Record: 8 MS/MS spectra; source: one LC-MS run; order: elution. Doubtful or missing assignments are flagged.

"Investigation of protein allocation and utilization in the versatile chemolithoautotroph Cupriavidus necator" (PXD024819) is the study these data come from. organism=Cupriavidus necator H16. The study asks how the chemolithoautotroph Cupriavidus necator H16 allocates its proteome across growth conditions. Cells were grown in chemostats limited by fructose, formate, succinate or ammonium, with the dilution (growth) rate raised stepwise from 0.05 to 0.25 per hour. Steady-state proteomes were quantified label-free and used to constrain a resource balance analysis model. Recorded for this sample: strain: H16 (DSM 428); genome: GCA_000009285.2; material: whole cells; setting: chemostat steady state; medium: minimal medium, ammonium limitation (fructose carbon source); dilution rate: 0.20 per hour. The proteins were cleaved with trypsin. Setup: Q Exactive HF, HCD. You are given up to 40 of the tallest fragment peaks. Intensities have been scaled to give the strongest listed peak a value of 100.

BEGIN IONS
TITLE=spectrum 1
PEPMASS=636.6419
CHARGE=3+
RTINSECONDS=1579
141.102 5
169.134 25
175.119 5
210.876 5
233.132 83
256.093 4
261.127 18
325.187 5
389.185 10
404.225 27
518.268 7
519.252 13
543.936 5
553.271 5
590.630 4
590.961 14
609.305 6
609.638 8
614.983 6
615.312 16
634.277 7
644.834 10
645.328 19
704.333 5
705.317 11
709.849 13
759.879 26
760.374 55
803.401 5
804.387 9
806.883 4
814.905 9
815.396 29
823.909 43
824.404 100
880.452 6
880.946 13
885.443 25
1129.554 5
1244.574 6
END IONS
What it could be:
1. M[Oxidation]IQTESRLEVADN[Deamidated]TGAR [98%]
Precursor neutral mass: 1906.904 Da | Residues the ladder does not order: S6-E9, T14-A16
Peak identities: 175.119: y1, 233.132: a2, 261.127: b2, 325.187: b3-CH4SO, 389.185: b3, 404.225: y4, 519.252: y5, 615.312: parent-CH4SO+++, 634.277: y6, 645.328: y12++, 705.317: y7, 709.849: y13++, 760.374: y14++, 804.387: y8, 815.396: y15-H2O++, 824.404: y15++, 880.946: y16++

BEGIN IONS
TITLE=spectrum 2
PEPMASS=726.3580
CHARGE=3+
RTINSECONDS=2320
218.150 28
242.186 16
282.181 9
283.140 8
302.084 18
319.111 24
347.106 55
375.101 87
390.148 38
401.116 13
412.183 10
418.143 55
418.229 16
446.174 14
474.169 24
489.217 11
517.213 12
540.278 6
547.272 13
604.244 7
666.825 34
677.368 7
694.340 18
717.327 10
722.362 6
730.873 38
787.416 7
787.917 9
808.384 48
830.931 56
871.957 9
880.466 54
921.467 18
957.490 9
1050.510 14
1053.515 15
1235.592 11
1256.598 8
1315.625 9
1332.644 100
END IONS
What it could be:
1. QHGRHDLPWQNTRDPYR isolated at M+1 [50%]
Precursor neutral mass: 2176.052 Da (M+1 peak)
Peak identities: 666.825: y10++, 921.467: y7, 1235.592: y9, 1315.625: y10-NH3, 1332.644: y10

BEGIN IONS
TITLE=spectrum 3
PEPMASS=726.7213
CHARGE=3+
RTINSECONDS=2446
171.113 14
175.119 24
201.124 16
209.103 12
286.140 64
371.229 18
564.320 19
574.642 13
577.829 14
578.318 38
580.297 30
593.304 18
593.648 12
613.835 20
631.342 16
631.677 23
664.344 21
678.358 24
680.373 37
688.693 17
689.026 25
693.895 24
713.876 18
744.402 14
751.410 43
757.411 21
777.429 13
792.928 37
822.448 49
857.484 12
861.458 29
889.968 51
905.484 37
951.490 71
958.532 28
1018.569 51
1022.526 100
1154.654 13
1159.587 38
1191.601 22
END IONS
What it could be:
1. LGDIGHAIQIHAEAAGYSVVR isolated at M+1 [99%]
Precursor neutral mass: 2177.142 Da (M+1 peak) | Residues the ladder does not order: G16-V20
Peak identities: 171.113: b2, 175.119: y1, 209.103: internal-HA, 286.140: b3, 578.318: b11++, 580.297: y11++, 593.304: b6, 613.835: b12++, 631.342: y18+++, 631.677: y18+++ 13C, 664.344: b7, 678.358: b13++, 680.373: y6, 688.693: y20+++, 689.026: y20+++ 13C, 713.876: b14++, 751.410: y7, 757.411: y14++, 777.429: b8, 792.928: y15++, 822.448: y8, 861.458: y16++, 889.968: y17++, 905.484: b9, 951.490: y9, 1018.569: b10, 1022.526: y10, 1159.587: y11

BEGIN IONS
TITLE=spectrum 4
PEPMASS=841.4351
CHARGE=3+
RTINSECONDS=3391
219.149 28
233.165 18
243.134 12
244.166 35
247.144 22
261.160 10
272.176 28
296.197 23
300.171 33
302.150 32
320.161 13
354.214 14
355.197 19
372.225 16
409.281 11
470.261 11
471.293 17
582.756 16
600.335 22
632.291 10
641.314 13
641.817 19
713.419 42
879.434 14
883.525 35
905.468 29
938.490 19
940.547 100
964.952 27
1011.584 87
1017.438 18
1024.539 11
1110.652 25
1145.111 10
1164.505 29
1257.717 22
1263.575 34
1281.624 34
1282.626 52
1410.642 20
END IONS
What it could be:
1. IEKEDGSEEFVFVAGGILEVQPK isolated at M+2 [99%]
Precursor neutral mass: 2521.283 Da (M+2 peak) | Residues the ladder does not order: I1-E2, K3-E9, G16-I17, P22-K23
Peak identities: 219.149: internal-FV-CO, 243.134: b2, 244.166: y2, 247.144: internal-FV, 354.214: y3-H2O, 355.197: y3-NH3, 372.225: y3, 470.261: internal-LEVQ, 471.293: y4, 582.756: b10++, 600.335: y5, 632.291: b11++, 713.419: y6, 883.525: y8, 940.547: y9, 1011.584: y10, 1017.438: b9, 1110.652: y11, 1164.505: b10, 1257.717: y12, 1263.575: b11, 1410.642: b12

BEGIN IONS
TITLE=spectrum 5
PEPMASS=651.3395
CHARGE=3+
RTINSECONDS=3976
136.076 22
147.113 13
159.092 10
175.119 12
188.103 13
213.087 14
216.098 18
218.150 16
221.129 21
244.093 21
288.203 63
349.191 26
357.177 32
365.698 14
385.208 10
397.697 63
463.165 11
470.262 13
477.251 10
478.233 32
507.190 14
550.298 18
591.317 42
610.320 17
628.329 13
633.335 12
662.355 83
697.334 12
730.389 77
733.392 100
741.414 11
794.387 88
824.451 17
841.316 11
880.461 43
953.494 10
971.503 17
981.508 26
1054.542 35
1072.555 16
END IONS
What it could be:
1. IN[Deamidated]QIGTLTETFAAIEMAK [95%]
Precursor neutral mass: 1950.997 Da | Residues the ladder does not order: I1-Q3, G5-T6, T8-E9
Peak identities: 147.113: y1, 216.098: internal-N[Deamidated]Q-CO, 218.150: y2, 244.093: internal-N[Deamidated]Q, 349.191: y3, 357.177: b3, 385.208: internal-AAIE, 470.262: b4, 478.233: y4, 591.317: y5, 610.320: b6-H2O, 628.329: b6, 662.355: y6, 733.392: y7, 741.414: b7, 824.451: b8-H2O, 880.461: y8, 953.494: b9-H2O, 971.503: b9, 981.508: y9, 1054.542: b10-H2O, 1072.555: b10

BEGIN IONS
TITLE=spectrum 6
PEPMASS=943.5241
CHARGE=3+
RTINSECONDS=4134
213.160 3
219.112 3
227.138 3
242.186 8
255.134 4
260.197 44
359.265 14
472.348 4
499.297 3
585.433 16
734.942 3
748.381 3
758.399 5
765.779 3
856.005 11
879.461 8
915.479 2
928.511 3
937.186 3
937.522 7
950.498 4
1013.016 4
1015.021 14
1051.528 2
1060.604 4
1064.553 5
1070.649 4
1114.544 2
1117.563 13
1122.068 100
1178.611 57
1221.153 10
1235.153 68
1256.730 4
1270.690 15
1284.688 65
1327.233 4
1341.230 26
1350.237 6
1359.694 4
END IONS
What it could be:
1. AFNAEVTLRDIERLEAAEVDLLVLK isolated at M+1 [99%]
Precursor neutral mass: 2827.550 Da (M+1 peak) | Residues the ladder does not order: A1-F2, N3-D10, I11-E12, L14-E15
Peak identities: 213.160: internal-LV, 219.112: b2, 242.186: y2-H2O, 260.197: y2, 359.265: y3, 472.348: y4, 585.433: y5, 734.942: y13++, 758.399: b13++, 856.005: y15++, 879.461: b15++, 937.186: parent-H2O+++, 937.522: parent-NH3+++, 950.498: b17++, 1015.021: b18++, 1064.553: b19++, 1070.649: y10, 1117.563: b10, 1122.068: b20++, 1178.611: b21++, 1235.153: b22++, 1284.688: b23++, 1341.230: b24++, 1359.694: b12

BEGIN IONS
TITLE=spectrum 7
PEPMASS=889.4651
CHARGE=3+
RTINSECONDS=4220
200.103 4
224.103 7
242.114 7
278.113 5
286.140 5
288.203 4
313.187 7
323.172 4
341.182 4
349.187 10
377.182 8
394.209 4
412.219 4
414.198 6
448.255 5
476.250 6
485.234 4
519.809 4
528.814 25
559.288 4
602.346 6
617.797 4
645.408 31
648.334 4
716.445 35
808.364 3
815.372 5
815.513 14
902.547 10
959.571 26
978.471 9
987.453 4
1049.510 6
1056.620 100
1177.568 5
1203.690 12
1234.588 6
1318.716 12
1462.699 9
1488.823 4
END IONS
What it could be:
1. YGGVVTAC[Carbamidomethyl]GLAQGLDFPGSVAPFILR isolated at M+1 [99%]
Precursor neutral mass: 2665.373 Da (M+1 peak) | Residues the ladder does not order: Y1-G3, T6-A7, G9-L10, P22-I24, L25-R26
Peak identities: 200.103: internal-AQ, 224.103: internal-PGS-H2O, 242.114: internal-PGS, 278.113: b3, 286.140: internal-GLD, 288.203: y2, 313.187: internal-LAQ, 341.182: internal-PGSV, 349.187: a4, 377.182: b4, 412.219: internal-PGSVA, 414.198: internal-QGLD, 448.255: a5, 476.250: b5, 519.809: y10-H2O++, 528.814: y10++, 559.288: b6-H2O, 602.346: y11++, 645.408: y5, 648.334: b7, 716.445: y6, 808.364: b8, 815.513: y7, 902.547: y8, 959.571: y9, 978.471: b10, 1049.510: b11, 1056.620: y10, 1177.568: b12, 1203.690: y11, 1234.588: b13, 1318.716: y12, 1462.699: b15, 1488.823: y14

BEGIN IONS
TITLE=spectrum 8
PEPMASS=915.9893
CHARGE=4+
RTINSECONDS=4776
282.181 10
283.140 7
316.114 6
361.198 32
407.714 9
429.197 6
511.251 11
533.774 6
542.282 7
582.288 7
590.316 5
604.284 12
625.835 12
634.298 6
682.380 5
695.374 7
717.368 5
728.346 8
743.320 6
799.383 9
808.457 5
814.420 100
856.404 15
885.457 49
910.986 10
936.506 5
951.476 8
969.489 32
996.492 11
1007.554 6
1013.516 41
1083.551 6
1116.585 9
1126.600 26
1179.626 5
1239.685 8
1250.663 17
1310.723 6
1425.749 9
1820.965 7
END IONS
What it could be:
1. LIDEAGEAGLPLAIATTTTPANLDALLQAPLGADWR isolated at M+2 [99%]
Precursor neutral mass: 3659.928 Da (M+2 peak) | Residues the ladder does not order: L1-A5, G6-E7, P11-L12, I14-T19, P20-L23, G32-D34, W35-R36
Peak identities: 282.181: internal-PLA, 283.140: internal-PAN, 316.114: internal-DEA, 361.198: y2, 407.714: y7++, 429.197: internal-IDEA, 511.251: internal-PANLD, 542.282: b5, 582.288: internal-PANLDA, 604.284: y5, 717.368: y6, 728.346: b7, 799.383: b8, 814.420: y7, 856.404: b9, 885.457: y8, 910.986: y17++, 951.476: b10-H2O, 969.489: b10, 996.492: y9-NH3, 1013.516: y9, 1126.600: y10, 1179.626: b12, 1239.685: y11, 1250.663: b13, 1310.723: y12, 1425.749: y13, 1820.965: y17